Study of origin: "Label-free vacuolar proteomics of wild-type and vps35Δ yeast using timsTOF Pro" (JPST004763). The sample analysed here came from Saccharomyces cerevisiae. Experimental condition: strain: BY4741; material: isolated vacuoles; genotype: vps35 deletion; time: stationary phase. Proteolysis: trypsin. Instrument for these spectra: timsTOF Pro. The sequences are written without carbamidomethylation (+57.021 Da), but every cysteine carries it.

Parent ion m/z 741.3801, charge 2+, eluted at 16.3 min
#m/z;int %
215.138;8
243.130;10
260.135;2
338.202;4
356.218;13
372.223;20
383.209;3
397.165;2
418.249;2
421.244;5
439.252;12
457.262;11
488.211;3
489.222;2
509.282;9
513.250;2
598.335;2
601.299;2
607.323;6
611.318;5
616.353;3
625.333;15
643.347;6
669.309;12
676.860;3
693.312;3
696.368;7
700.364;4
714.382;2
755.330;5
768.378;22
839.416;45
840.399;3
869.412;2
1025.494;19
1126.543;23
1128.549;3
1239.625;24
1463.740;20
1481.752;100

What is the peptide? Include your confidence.
EILTWAVCHPGAK (confident)

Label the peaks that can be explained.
{"y(4)": 372.223, "y(5)": 509.282, "y(6)": 669.309, "y(7)": 768.378, "y(8)": 839.416, "y(9)": 1025.494, "y(9)^2": 513.250, "y(10)": 1126.543, "y(11)": 1239.625, "y(12)^2": 676.860, "b(2)": 243.130, "b(3)": 356.218, "b(4)": 457.262, "b(5)": 643.347, "b(6)": 714.382, "y(11)-H2O^2": 611.318, "b(3)-H2O": 338.202, "b(4)-H2O": 439.252, "b(5)-H2O": 625.333, "b(6)-H2O": 696.368, "a(2)": 215.138, "precursor": 1481.752, "int(VCH)": 397.165}

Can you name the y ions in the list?
y4, y5, y6, y7, y8, y9, y10, y11 and y12.